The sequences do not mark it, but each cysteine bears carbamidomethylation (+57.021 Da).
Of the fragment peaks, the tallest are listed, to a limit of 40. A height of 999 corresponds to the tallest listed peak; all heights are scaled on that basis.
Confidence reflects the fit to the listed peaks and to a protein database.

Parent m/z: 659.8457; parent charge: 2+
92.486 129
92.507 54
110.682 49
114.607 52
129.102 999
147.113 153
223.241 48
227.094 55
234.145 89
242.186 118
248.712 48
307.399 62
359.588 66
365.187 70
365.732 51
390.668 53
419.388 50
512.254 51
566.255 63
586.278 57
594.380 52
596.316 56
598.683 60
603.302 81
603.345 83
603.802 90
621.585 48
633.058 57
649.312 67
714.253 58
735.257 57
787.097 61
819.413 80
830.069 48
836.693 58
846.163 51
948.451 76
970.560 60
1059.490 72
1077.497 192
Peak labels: 129.10 [y1-18], 147.11 [y1], 234.15 [y2], 242.19 [b2], 365.19 [y3], 512.25 [y4], 603.30 [y10^2], 603.80 [y10^2 isotope], 649.31 [y5], 819.41 [y7], 1059.49 [y9-18], 1077.50 [y9]
Putative peptide: LKEEGLHFMSK
Match probability: 0.99
Chemical formula: C59H95N15O17S
Share of listed intensity explained: 55%
Cleavages seen: 8 of 10
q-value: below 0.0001

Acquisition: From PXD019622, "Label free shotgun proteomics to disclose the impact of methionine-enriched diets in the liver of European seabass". The sample material stems from Dicentrarchus labrax. Experimental condition: material: liver; time: 85 days of feeding. Cleaved with trypsin. Measurements were performed with Q Exactive as the instrument.